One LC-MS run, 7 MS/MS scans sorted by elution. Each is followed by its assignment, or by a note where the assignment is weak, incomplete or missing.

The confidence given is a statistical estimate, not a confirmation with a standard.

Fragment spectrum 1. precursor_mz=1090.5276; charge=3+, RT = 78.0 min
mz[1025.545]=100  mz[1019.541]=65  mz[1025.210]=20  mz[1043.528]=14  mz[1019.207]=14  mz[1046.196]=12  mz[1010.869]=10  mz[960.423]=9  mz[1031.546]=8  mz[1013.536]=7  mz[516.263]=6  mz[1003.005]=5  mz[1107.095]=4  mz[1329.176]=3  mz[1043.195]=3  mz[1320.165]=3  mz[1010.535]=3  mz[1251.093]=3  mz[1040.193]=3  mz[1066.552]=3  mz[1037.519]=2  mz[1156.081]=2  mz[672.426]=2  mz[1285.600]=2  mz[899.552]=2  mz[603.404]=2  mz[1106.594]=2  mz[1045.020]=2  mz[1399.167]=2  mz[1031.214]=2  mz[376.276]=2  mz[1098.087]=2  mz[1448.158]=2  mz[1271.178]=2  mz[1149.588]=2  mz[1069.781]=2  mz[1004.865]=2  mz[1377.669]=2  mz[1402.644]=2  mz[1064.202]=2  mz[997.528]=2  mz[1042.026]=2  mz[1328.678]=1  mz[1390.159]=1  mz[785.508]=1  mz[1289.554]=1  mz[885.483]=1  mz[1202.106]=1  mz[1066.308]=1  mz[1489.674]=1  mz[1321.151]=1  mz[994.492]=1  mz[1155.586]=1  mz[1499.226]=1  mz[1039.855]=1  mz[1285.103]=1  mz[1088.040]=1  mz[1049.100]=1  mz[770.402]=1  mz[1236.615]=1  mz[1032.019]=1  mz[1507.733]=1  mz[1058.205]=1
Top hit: (tmt)-GNDNTNDTNNLSSAK(tmt)TS(ph)NIS(ph)NLK(tmt)
Match confidence: 85%
Marked peaks:
mz[1025.545]=100 [unassigned]  mz[1019.541]=65 [unassigned]  mz[1025.210]=20 [unassigned]  mz[1043.528]=14 [unassigned]  mz[1019.207]=14 [unassigned]  mz[1046.196]=12 [unassigned]  mz[1010.869]=10 [unassigned]  mz[960.423]=9 [b7]  mz[1031.546]=8 [unassigned]  mz[1013.536]=7 [unassigned]  mz[516.263]=6 [b3]  mz[1003.005]=5 [b15++]  mz[1107.095]=4 [y16-H3PO4++ 13C]  mz[1329.176]=3 [y20-H3PO4++ 13C]  mz[1043.195]=3 [unassigned]  mz[1320.165]=3 [unassigned]  mz[1010.535]=3 [unassigned]  mz[1251.093]=3 [unassigned]  mz[1040.193]=3 [unassigned]  mz[1066.552]=3 [y7-H3PO4]  mz[1037.519]=2 [unassigned]  mz[1156.081]=2 [y16++ 13C]  mz[672.426]=2 [y4-H3PO4]  mz[1285.600]=2 [b20-H3PO4++ 13C]  mz[899.552]=2 [y6-H3PO4]  mz[603.404]=2 [y3]  mz[1106.594]=2 [y16-H3PO4++]  mz[1045.020]=2 [b16-NH3++]  mz[1399.167]=2 [unassigned]  mz[1031.214]=2 [unassigned]  mz[376.276]=2 [y1]  mz[1098.087]=2 [unassigned]  mz[1448.158]=2 [unassigned]  mz[1271.178]=2 [unassigned]  mz[1149.588]=2 [unassigned]  mz[1069.781]=2 [unassigned]  mz[1004.865]=2 [unassigned]  mz[1377.669]=2 [y20++]  mz[1402.644]=2 [b11]  mz[1064.202]=2 [unassigned]  mz[997.528]=2 [y6]  mz[1042.026]=2 [unassigned]  mz[1328.678]=1 [y20-H3PO4++]  mz[1390.159]=1 [unassigned]  mz[785.508]=1 [y5-H3PO4]  mz[1289.554]=1 [b10]  mz[885.483]=1 [y12-H3PO4++]  mz[1202.106]=1 [unassigned]  mz[1066.308]=1 [unassigned]  mz[1489.674]=1 [b12]  mz[1321.151]=1 [unassigned]  mz[994.492]=1 [b15-NH3++]  mz[1155.586]=1 [y16++]  mz[1499.226]=1 [unassigned]  mz[1039.855]=1 [unassigned]  mz[1285.103]=1 [b20-H3PO4++]  mz[1088.040]=1 [b17-H3PO4++]  mz[1049.100]=1 [unassigned]  mz[770.402]=1 [y4]  mz[1236.615]=1 [unassigned]  mz[1032.019]=1 [unassigned]  mz[1507.733]=1 [unassigned]  mz[1058.205]=1 [unassigned]

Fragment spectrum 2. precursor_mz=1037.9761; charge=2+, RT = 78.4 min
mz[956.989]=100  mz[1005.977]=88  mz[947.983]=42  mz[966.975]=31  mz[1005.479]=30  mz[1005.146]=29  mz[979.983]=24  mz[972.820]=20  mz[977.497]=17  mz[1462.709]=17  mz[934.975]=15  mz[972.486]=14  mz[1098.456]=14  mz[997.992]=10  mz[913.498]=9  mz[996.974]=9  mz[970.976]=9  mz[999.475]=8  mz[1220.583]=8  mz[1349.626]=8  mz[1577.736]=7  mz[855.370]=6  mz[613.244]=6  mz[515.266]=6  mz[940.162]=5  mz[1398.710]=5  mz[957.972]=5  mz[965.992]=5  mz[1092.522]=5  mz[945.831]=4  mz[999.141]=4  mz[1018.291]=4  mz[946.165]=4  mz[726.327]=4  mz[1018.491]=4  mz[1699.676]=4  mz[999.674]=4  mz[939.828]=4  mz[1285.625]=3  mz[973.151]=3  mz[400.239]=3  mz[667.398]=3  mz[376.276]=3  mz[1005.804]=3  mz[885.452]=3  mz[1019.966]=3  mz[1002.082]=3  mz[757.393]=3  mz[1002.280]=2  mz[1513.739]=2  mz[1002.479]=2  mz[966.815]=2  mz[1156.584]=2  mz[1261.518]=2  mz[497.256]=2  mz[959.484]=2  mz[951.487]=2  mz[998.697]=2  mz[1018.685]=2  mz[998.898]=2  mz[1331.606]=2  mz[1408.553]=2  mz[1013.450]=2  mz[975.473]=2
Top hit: (tmt)-TS(ph)DIEQDYM(ox)YQK(tmt)
Match confidence: 65%
Other contenders: (tmt)-T(ph)SDIEQDYM(ox)YQK(tmt) (35%)
Marked peaks under the best match:
mz[956.989]=100 [unassigned]  mz[1005.977]=88 [precursor-CH4SO++]  mz[947.983]=42 [unassigned]  mz[966.975]=31 [unassigned]  mz[1005.479]=30 [unassigned]  mz[1005.146]=29 [unassigned]  mz[979.983]=24 [unassigned]  mz[972.820]=20 [unassigned]  mz[977.497]=17 [y5]  mz[1462.709]=17 [y9]  mz[934.975]=15 [unassigned]  mz[972.486]=14 [unassigned]  mz[1098.456]=14 [b7]  mz[997.992]=10 [unassigned]  mz[913.498]=9 [y5-CH4SO]  mz[996.974]=9 [unassigned]  mz[970.976]=9 [unassigned]  mz[999.475]=8 [unassigned]  mz[1220.583]=8 [y7]  mz[1349.626]=8 [y8]  mz[1577.736]=7 [y10]  mz[855.370]=6 [b5]  mz[613.244]=6 [b3]  mz[515.266]=6 [b3-H3PO4]  mz[940.162]=5 [unassigned]  mz[1398.710]=5 [y9-CH4SO]  mz[957.972]=5 [unassigned]  mz[965.992]=5 [unassigned]  mz[1092.522]=5 [y6]  mz[945.831]=4 [unassigned]  mz[999.141]=4 [unassigned]  mz[1018.291]=4 [unassigned]  mz[946.165]=4 [unassigned]  mz[726.327]=4 [b4]  mz[1018.491]=4 [unassigned]  mz[1699.676]=4 [b11]  mz[999.674]=4 [unassigned]  mz[939.828]=4 [unassigned]  mz[1285.625]=3 [y8-CH4SO]  mz[973.151]=3 [unassigned]  mz[400.239]=3 [b2-H3PO4]  mz[667.398]=3 [y3]  mz[376.276]=3 [y1]  mz[1005.804]=3 [unassigned]  mz[885.452]=3 [b6-H3PO4]  mz[1019.966]=3 [unassigned]  mz[1002.082]=3 [unassigned]  mz[757.393]=3 [b5-H3PO4]  mz[1002.280]=2 [unassigned]  mz[1513.739]=2 [y10-CH4SO]  mz[1002.479]=2 [unassigned]  mz[966.815]=2 [unassigned]  mz[1156.584]=2 [y7-CH4SO]  mz[1261.518]=2 [b8]  mz[497.256]=2 [unassigned]  mz[959.484]=2 [unassigned]  mz[951.487]=2 [unassigned]  mz[998.697]=2 [unassigned]  mz[1018.685]=2 [unassigned]  mz[998.898]=2 [unassigned]  mz[1331.606]=2 [y8-H2O]  mz[1408.553]=2 [b9]  mz[1013.450]=2 [unassigned]  mz[975.473]=2 [unassigned]

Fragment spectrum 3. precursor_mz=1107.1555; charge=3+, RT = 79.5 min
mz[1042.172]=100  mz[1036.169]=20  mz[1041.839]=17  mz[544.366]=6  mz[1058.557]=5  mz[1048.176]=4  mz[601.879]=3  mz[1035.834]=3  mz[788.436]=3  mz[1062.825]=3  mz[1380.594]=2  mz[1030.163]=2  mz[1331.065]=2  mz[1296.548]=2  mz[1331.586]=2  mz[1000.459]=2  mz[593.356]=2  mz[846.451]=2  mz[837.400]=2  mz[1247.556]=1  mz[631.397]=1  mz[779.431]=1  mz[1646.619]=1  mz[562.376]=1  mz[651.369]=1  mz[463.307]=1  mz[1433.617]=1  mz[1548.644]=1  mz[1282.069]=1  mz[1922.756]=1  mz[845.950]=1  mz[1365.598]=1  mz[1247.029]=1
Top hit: (tmt)-YNNSEYS(ph)YNSDEEDDK(tmt)VS(ph)VSK(tmt)
Match confidence: 45%
Other contenders: (tmt)-YNNSEYSYNS(ph)DEEDDK(tmt)VS(ph)VSK(tmt) (40%)
Marked peaks under the best match:
mz[1042.172]=100 [unassigned]  mz[1036.169]=20 [unassigned]  mz[1041.839]=17 [unassigned]  mz[544.366]=6 [y3-H2O]  mz[1058.557]=5 [unassigned]  mz[1048.176]=4 [unassigned]  mz[601.879]=3 [y7-H3PO4++]  mz[1035.834]=3 [unassigned]  mz[788.436]=3 [y10-H3PO4++]  mz[1062.825]=3 [unassigned]  mz[1380.594]=2 [unassigned]  mz[1030.163]=2 [unassigned]  mz[1331.065]=2 [unassigned]  mz[1296.548]=2 [unassigned]  mz[1331.586]=2 [unassigned]  mz[1000.459]=2 [b6]  mz[593.356]=2 [y6++]  mz[846.451]=2 [y11-H3PO4++ 13C]  mz[837.400]=2 [b5]  mz[1247.556]=1 [unassigned]  mz[631.397]=1 [y4-H3PO4]  mz[779.431]=1 [unassigned]  mz[1646.619]=1 [b11]  mz[562.376]=1 [y3]  mz[651.369]=1 [unassigned]  mz[463.307]=1 [y2]  mz[1433.617]=1 [b10-H3PO4]  mz[1548.644]=1 [b11-H3PO4]  mz[1282.069]=1 [unassigned]  mz[1922.756]=1 [unassigned]  mz[845.950]=1 [y11-H3PO4++]  mz[1365.598]=1 [unassigned]  mz[1247.029]=1 [unassigned]

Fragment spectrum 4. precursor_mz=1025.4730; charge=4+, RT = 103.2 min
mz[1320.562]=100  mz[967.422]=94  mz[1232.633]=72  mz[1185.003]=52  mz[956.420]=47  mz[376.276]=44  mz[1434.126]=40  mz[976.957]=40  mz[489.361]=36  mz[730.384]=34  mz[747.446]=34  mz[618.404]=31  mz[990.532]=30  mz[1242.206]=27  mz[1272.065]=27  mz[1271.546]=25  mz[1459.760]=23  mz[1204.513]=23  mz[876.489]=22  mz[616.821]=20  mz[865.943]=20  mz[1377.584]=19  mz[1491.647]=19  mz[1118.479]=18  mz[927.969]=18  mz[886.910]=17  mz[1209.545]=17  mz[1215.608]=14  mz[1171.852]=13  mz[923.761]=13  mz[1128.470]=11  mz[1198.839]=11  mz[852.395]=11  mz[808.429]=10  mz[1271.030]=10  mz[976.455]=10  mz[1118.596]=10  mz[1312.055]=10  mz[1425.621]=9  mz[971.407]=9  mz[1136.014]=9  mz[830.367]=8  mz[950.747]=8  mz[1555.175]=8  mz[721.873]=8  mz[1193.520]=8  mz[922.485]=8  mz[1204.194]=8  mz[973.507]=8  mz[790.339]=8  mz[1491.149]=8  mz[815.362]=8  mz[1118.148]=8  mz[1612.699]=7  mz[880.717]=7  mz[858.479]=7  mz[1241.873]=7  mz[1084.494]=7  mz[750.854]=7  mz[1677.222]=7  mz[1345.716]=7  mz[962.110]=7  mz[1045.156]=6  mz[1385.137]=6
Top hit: (tmt)-ESNYEDPHLNAC(cam)LSDS(ph)NIDGVNINQNEEELK(tmt)
Match confidence: 50%
Other contenders: (tmt)-ESNYEDPHLNAC(cam)LS(ph)DSNIDGVNINQNEEELK(tmt) (45%)
Marked peaks under the best match:
mz[1320.562]=100 [b21++]  mz[967.422]=94 [b6]  mz[1232.633]=72 [y8]  mz[1185.003]=52 [b18++]  mz[956.420]=47 [unassigned]  mz[376.276]=44 [y1]  mz[1434.126]=40 [b23++]  mz[976.957]=40 [unassigned]  mz[489.361]=36 [y2]  mz[730.384]=34 [y10++]  mz[747.446]=34 [y4]  mz[618.404]=31 [y3]  mz[990.532]=30 [y6]  mz[1242.206]=27 [unassigned]  mz[1272.065]=27 [unassigned]  mz[1271.546]=25 [unassigned]  mz[1459.760]=23 [y10]  mz[1204.513]=23 [unassigned]  mz[876.489]=22 [y5]  mz[616.821]=20 [y8++]  mz[865.943]=20 [y13++]  mz[1377.584]=19 [b22++]  mz[1491.647]=19 [b24++ 13C]  mz[1118.479]=18 [unassigned]  mz[927.969]=18 [unassigned]  mz[886.910]=17 [b13++]  mz[1209.545]=17 [unassigned]  mz[1215.608]=14 [y8-NH3]  mz[1171.852]=13 [unassigned]  mz[923.761]=13 [unassigned]  mz[1128.470]=11 [b17++]  mz[1198.839]=11 [unassigned]  mz[852.395]=11 [b5]  mz[808.429]=10 [y12++]  mz[1271.030]=10 [b20++]  mz[976.455]=10 [unassigned]  mz[1118.596]=10 [y7]  mz[1312.055]=10 [b21-NH3++]  mz[1425.621]=9 [b23-NH3++]  mz[971.407]=9 [unassigned]  mz[1136.014]=9 [b18-H3PO4++]  mz[830.367]=8 [b12++]  mz[950.747]=8 [unassigned]  mz[1555.175]=8 [b25++]  mz[721.873]=8 [y10-NH3++]  mz[1193.520]=8 [b19-H3PO4++]  mz[922.485]=8 [y14++]  mz[1204.194]=8 [unassigned]  mz[973.507]=8 [y6-NH3]  mz[790.339]=8 [unassigned]  mz[1491.149]=8 [b24++]  mz[815.362]=8 [unassigned]  mz[1118.148]=8 [unassigned]  mz[1612.699]=7 [unassigned]  mz[880.717]=7 [unassigned]  mz[858.479]=7 [y5-H2O]  mz[1241.873]=7 [unassigned]  mz[1084.494]=7 [unassigned]  mz[750.854]=7 [unassigned]  mz[1677.222]=7 [unassigned]  mz[1345.716]=7 [y9]  mz[962.110]=7 [unassigned]  mz[1045.156]=6 [unassigned]  mz[1385.137]=6 [b23-H3PO4++]

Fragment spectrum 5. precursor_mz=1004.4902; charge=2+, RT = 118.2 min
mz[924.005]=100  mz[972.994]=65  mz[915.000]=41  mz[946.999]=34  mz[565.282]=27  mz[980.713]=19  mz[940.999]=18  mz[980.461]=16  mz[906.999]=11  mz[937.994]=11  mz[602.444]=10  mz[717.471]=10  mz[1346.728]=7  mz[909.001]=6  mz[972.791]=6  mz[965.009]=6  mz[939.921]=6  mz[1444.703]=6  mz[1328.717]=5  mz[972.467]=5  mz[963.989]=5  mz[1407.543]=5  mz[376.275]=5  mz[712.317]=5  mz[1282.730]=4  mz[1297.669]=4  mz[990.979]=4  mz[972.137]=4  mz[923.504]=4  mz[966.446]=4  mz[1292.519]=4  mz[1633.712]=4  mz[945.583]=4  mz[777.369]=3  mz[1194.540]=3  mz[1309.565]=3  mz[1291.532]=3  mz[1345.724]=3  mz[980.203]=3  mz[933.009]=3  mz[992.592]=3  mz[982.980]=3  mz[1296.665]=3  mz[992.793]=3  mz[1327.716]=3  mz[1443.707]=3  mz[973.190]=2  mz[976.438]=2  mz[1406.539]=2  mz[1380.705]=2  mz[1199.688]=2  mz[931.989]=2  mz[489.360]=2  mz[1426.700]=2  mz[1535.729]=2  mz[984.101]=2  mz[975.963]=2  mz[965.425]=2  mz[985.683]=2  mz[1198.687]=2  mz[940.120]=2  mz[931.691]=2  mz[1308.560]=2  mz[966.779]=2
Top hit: (tmt)-GYDM(ox)PSS(ph)LDDLLK(tmt)
Match confidence: 60%
Other contenders: (tmt)-GYDM(ox)PS(ph)SLDDLLK(tmt) (35%)
Marked peaks under the best match:
mz[924.005]=100 [unassigned]  mz[972.994]=65 [unassigned]  mz[915.000]=41 [unassigned]  mz[946.999]=34 [unassigned]  mz[565.282]=27 [b3]  mz[980.713]=19 [unassigned]  mz[940.999]=18 [unassigned]  mz[980.461]=16 [unassigned]  mz[906.999]=11 [unassigned]  mz[937.994]=11 [unassigned]  mz[602.444]=10 [y3]  mz[717.471]=10 [y4]  mz[1346.728]=7 [unassigned]  mz[909.001]=6 [unassigned]  mz[972.791]=6 [unassigned]  mz[965.009]=6 [unassigned]  mz[939.921]=6 [unassigned]  mz[1444.703]=6 [unassigned]  mz[1328.717]=5 [unassigned]  mz[972.467]=5 [unassigned]  mz[963.989]=5 [unassigned]  mz[1407.543]=5 [unassigned]  mz[376.275]=5 [y1]  mz[712.317]=5 [b4]  mz[1282.730]=4 [unassigned]  mz[1297.669]=4 [y9 13C]  mz[990.979]=4 [unassigned]  mz[972.137]=4 [unassigned]  mz[923.504]=4 [unassigned]  mz[966.446]=4 [unassigned]  mz[1292.519]=4 [unassigned]  mz[1633.712]=4 [unassigned]  mz[945.583]=4 [y6]  mz[777.369]=3 [unassigned]  mz[1194.540]=3 [unassigned]  mz[1309.565]=3 [unassigned]  mz[1291.532]=3 [unassigned]  mz[1345.724]=3 [y10-H3PO4]  mz[980.203]=3 [unassigned]  mz[933.009]=3 [unassigned]  mz[992.592]=3 [unassigned]  mz[982.980]=3 [unassigned]  mz[1296.665]=3 [y9]  mz[992.793]=3 [unassigned]  mz[1327.716]=3 [unassigned]  mz[1443.707]=3 [y10]  mz[973.190]=2 [unassigned]  mz[976.438]=2 [unassigned]  mz[1406.539]=2 [b10]  mz[1380.705]=2 [unassigned]  mz[1199.688]=2 [y9-H3PO4 13C]  mz[931.989]=2 [unassigned]  mz[489.360]=2 [y2]  mz[1426.700]=2 [unassigned]  mz[1535.729]=2 [unassigned]  mz[984.101]=2 [unassigned]  mz[975.963]=2 [unassigned]  mz[965.425]=2 [b7-H3PO4]  mz[985.683]=2 [unassigned]  mz[1198.687]=2 [y9-H3PO4]  mz[940.120]=2 [unassigned]  mz[931.691]=2 [unassigned]  mz[1308.560]=2 [b10-H3PO4]  mz[966.779]=2 [unassigned]

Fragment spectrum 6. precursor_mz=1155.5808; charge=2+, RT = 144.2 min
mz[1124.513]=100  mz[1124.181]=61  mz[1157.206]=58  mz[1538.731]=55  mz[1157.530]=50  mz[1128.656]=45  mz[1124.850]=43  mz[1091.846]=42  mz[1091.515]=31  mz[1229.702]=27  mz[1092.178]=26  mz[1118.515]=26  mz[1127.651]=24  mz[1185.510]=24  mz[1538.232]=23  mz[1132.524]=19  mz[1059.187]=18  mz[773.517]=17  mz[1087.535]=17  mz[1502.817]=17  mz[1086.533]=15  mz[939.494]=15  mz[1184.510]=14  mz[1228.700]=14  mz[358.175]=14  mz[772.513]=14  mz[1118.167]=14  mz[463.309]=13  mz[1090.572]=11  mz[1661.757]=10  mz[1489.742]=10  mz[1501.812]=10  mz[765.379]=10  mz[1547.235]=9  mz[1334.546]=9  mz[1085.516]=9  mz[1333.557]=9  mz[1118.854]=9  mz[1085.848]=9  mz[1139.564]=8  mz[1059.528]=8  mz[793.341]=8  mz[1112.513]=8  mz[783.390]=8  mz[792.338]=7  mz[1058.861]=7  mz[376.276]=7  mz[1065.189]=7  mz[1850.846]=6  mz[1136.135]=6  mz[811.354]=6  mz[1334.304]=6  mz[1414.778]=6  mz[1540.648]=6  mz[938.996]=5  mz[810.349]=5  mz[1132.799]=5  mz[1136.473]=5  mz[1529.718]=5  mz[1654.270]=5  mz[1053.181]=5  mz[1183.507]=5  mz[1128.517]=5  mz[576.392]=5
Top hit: (ac)-S(ph)IIC(cam)TISGQTPEEPVISK(tmt)
Match confidence: 75%
Other contenders: (ac)-SIIC(cam)T(ph)ISGQTPEEPVISK(tmt) (15%)
Marked peaks under the best match:
mz[1124.513]=100 [unassigned]  mz[1124.181]=61 [unassigned]  mz[1157.206]=58 [unassigned]  mz[1538.731]=55 [unassigned]  mz[1157.530]=50 [unassigned]  mz[1128.656]=45 [unassigned]  mz[1124.850]=43 [unassigned]  mz[1091.846]=42 [unassigned]  mz[1091.515]=31 [unassigned]  mz[1229.702]=27 [unassigned]  mz[1092.178]=26 [unassigned]  mz[1118.515]=26 [unassigned]  mz[1127.651]=24 [y8]  mz[1185.510]=24 [unassigned]  mz[1538.232]=23 [unassigned]  mz[1132.524]=19 [unassigned]  mz[1059.187]=18 [unassigned]  mz[773.517]=17 [unassigned]  mz[1087.535]=17 [unassigned]  mz[1502.817]=17 [unassigned]  mz[1086.533]=15 [unassigned]  mz[939.494]=15 [unassigned]  mz[1184.510]=14 [unassigned]  mz[1228.700]=14 [y9]  mz[358.175]=14 [unassigned]  mz[772.513]=14 [y5]  mz[1118.167]=14 [unassigned]  mz[463.309]=13 [y2]  mz[1090.572]=11 [unassigned]  mz[1661.757]=10 [unassigned]  mz[1489.742]=10 [unassigned]  mz[1501.812]=10 [unassigned]  mz[765.379]=10 [unassigned]  mz[1547.235]=9 [unassigned]  mz[1334.546]=9 [unassigned]  mz[1085.516]=9 [unassigned]  mz[1333.557]=9 [unassigned]  mz[1118.854]=9 [unassigned]  mz[1085.848]=9 [unassigned]  mz[1139.564]=8 [unassigned]  mz[1059.528]=8 [unassigned]  mz[793.341]=8 [unassigned]  mz[1112.513]=8 [unassigned]  mz[783.390]=8 [unassigned]  mz[792.338]=7 [b6-H2O]  mz[1058.861]=7 [unassigned]  mz[376.276]=7 [y1]  mz[1065.189]=7 [unassigned]  mz[1850.846]=6 [unassigned]  mz[1136.135]=6 [unassigned]  mz[811.354]=6 [unassigned]  mz[1334.304]=6 [unassigned]  mz[1414.778]=6 [unassigned]  mz[1540.648]=6 [unassigned]  mz[938.996]=5 [unassigned]  mz[810.349]=5 [b6]  mz[1132.799]=5 [unassigned]  mz[1136.473]=5 [unassigned]  mz[1529.718]=5 [unassigned]  mz[1654.270]=5 [unassigned]  mz[1053.181]=5 [unassigned]  mz[1183.507]=5 [b10]  mz[1128.517]=5 [unassigned]  mz[576.392]=5 [y3]

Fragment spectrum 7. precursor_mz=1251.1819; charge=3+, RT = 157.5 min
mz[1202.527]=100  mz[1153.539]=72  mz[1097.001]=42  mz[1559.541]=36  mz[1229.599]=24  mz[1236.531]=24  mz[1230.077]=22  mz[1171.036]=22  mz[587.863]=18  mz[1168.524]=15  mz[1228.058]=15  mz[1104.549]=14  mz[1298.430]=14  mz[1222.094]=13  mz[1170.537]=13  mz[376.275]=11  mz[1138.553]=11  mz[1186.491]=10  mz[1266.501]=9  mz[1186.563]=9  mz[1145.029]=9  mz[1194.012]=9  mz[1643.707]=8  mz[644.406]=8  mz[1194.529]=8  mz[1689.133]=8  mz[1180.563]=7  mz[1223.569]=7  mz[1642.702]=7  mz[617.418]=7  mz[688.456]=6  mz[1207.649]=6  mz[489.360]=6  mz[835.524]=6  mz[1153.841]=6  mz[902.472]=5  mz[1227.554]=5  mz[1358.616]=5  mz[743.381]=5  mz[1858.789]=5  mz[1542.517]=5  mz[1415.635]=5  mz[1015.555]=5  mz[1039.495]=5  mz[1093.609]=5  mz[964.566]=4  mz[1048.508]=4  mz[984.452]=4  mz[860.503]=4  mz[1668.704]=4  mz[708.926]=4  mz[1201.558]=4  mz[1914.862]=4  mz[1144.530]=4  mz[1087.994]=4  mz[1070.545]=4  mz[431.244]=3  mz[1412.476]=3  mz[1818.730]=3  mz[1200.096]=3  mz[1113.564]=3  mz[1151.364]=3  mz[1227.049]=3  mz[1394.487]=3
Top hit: (ac)-MDNM(ox)DEENNFNFPES(ph)SEVNYNEEFAQIK(tmt)
Match confidence: 30%
Other contenders: (ac)-M(ox)DNMDEENNFNFPESS(ph)EVNYNEEFAQIK(tmt) (25%); (ac)-M(ox)DNMDEENNFNFPES(ph)SEVNYNEEFAQIK(tmt) (25%); (ac)-M(ox)DNMDEENNFNFPESSEVNY(ph)NEEFAQIK(tmt) (10%)
Marked peaks under the best match:
mz[1202.527]=100 [unassigned]  mz[1153.539]=72 [unassigned]  mz[1097.001]=42 [y16++]  mz[1559.541]=36 [b12]  mz[1229.599]=24 [unassigned]  mz[1236.531]=24 [unassigned]  mz[1230.077]=22 [unassigned]  mz[1171.036]=22 [y17++ 13C]  mz[587.863]=18 [unassigned]  mz[1168.524]=15 [unassigned]  mz[1228.058]=15 [y18++ 13C]  mz[1104.549]=14 [unassigned]  mz[1298.430]=14 [b10]  mz[1222.094]=13 [unassigned]  mz[1170.537]=13 [y17++]  mz[376.275]=11 [y1]  mz[1138.553]=11 [unassigned]  mz[1186.491]=10 [unassigned]  mz[1266.501]=9 [unassigned]  mz[1186.563]=9 [unassigned]  mz[1145.029]=9 [unassigned]  mz[1194.012]=9 [unassigned]  mz[1643.707]=8 [unassigned]  mz[644.406]=8 [unassigned]  mz[1194.529]=8 [unassigned]  mz[1689.133]=8 [unassigned]  mz[1180.563]=7 [unassigned]  mz[1223.569]=7 [unassigned]  mz[1642.702]=7 [unassigned]  mz[617.418]=7 [y3]  mz[688.456]=6 [y4]  mz[1207.649]=6 [y8]  mz[489.360]=6 [y2]  mz[835.524]=6 [y5]  mz[1153.841]=6 [unassigned]  mz[902.472]=5 [unassigned]  mz[1227.554]=5 [y18++]  mz[1358.616]=5 [unassigned]  mz[743.381]=5 [unassigned]  mz[1858.789]=5 [unassigned]  mz[1542.517]=5 [b12-NH3]  mz[1415.635]=5 [unassigned]  mz[1015.555]=5 [unassigned]  mz[1039.495]=5 [unassigned]  mz[1093.609]=5 [y7]  mz[964.566]=4 [y6]  mz[1048.508]=4 [unassigned]  mz[984.452]=4 [unassigned]  mz[860.503]=4 [unassigned]  mz[1668.704]=4 [unassigned]  mz[708.926]=4 [unassigned]  mz[1201.558]=4 [unassigned]  mz[1914.862]=4 [unassigned]  mz[1144.530]=4 [unassigned]  mz[1087.994]=4 [y16-H2O++]  mz[1070.545]=4 [unassigned]  mz[431.244]=3 [unassigned]  mz[1412.476]=3 [b11]  mz[1818.730]=3 [unassigned]  mz[1200.096]=3 [unassigned]  mz[1113.564]=3 [unassigned]  mz[1151.364]=3 [b9]  mz[1227.049]=3 [unassigned]  mz[1394.487]=3 [unassigned]

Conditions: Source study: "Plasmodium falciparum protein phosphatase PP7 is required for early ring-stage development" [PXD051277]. The sample is from Plasmodium falciparum 3D7. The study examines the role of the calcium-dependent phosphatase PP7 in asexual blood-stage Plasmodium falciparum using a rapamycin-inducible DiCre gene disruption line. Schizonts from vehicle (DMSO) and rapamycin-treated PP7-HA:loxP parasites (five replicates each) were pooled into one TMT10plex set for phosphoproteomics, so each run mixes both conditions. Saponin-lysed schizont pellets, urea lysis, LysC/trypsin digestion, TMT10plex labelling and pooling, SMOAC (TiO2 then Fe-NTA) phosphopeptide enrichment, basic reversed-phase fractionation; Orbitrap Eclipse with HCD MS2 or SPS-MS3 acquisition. Conditions of this sample: strain: 3D7 DiCre PP7-HA:loxP; material: schizonts (saponin-lysed parasite pellet); medium: RPMI 1640 with Albumax II in human erythrocytes; extract: SMOAC phosphopeptide enrichment, basic reversed-phase fractionation; tmt channels: vehicle (DMSO) vs rapamycin-induced PP7 disruption, 5 each; fraction: fraction 4. Peptides were generated by digestion with trypsin. Data were collected with CID fragmentation on Orbitrap Eclipse.